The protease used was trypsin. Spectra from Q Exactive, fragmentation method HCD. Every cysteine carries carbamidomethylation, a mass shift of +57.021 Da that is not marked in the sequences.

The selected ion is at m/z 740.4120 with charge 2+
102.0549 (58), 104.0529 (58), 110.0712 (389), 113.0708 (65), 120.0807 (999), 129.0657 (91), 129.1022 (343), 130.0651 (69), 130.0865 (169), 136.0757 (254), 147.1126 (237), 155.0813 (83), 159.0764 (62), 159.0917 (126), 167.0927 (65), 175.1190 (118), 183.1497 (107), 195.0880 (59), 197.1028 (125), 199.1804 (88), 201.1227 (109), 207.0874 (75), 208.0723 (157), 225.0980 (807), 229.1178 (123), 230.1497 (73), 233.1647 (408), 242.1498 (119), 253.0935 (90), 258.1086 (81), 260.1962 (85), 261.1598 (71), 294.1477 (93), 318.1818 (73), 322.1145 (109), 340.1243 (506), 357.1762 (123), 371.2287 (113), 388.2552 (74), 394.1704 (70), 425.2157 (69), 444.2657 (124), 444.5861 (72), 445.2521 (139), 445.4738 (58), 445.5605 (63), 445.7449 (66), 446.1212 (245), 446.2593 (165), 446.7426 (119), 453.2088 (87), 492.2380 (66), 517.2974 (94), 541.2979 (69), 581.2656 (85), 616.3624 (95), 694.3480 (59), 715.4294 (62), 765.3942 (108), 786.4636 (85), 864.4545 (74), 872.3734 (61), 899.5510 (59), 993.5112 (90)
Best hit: SHDIQLAVVEQLK (firm)
Molecular formula: C65H110N18O21
Calculated mass: 1478.8093 Da
Error: +0.1 ppm
Intensity explained: 45%
Observed mass: 1478.809 Da
Cleavage: one end was not made by the enzyme
Fragment matches:
| m/z | ion |
|---|---|
| 102.0549 | E immonium |
| 110.0712 | H immonium |
| 129.1022 | y1-H2O |
| 130.0865 | y1-NH3 |
| 147.1126 | y1 |
| 197.1028 | a2 |
| 207.0874 | b2-H2O |
| 225.0980 | b2 |
| 260.1962 | y2 |
| 322.1145 | b3-H2O |
| 340.1243 | b3 |
| 357.1762 | int DIQ |
| 371.2287 | y3-NH3 |
| 388.2552 | y3 |
| 425.2157 | a4 |
| 453.2088 | b4 |
| 517.2974 | y4 |
| 581.2656 | b5 |
| 616.3624 | y5 |
| 694.3480 | b6 |
| 715.4294 | y6 |
| 765.3942 | b7 |
| 786.4636 | y7 |
| 864.4545 | b8 |
| 899.5510 | y8 |